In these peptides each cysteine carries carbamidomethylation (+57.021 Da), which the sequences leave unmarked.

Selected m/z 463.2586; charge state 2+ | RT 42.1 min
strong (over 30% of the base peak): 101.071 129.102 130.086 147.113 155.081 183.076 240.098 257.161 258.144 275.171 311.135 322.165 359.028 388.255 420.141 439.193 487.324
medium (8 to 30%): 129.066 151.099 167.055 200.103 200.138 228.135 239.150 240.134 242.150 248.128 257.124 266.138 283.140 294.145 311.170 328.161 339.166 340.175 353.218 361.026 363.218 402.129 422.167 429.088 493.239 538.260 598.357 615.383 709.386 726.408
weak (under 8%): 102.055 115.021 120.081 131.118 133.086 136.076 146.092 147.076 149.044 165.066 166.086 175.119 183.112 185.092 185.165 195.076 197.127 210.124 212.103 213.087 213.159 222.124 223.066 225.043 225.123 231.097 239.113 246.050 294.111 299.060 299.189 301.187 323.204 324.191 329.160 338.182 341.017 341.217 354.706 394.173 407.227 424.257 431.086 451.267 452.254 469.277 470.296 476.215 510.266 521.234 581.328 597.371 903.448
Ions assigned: {"311.135": "b3", "101.071": "Q immonium", "258.144": "y2-NH3", "147.113": "y1", "155.081": "a2", "439.193": "b4", "183.076": "b2", "130.086": "y1-NH3", "388.255": "y3", "275.171": "y2", "257.161": "y2-H2O", "129.102": "y1-H2O", "487.324": "y4", "242.150": "int(IQ)", "328.161": "int(AQQ)", "200.103": "int(AQ)", "598.357": "y5-NH3", "257.124": "int(QQ)", "538.260": "b5", "615.383": "y5", "422.167": "b4-NH3", "200.138": "int(QV-CO)", "726.408": "y6-NH3", "228.135": "int(QV)", "283.140": "a3", "341.217": "int(QVI)", "213.159": "int(VI)", "510.266": "a5", "521.234": "b5-NH3", "185.165": "int(VI-CO)", "470.296": "y4-NH3", "294.111": "b3-NH3", "165.066": "b2-H2O", "469.277": "int(QQVI)"}
Top hit: [-17.0265]-QAQQVIQK
How sure: 99%
Mods: cyclisation to pyroglutamate on the N-terminus; Formula: C40H68N12O13; Theoretical neutral mass: 924.5029 Da; Mass error: -0.3 ppm; Taxon: Homo sapiens; Neutral mass: 924.503 Da; Residues the ladder does not order: Q1-A2

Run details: Taxonomy: Homo sapiens. Experimental condition: run type: fraction series; material: post-mortem brain tissue; clinical group: dementia; fraction: ERLIC fraction 08. The proteins had been digested by trypsin. MS/MS fragmentation: HCD.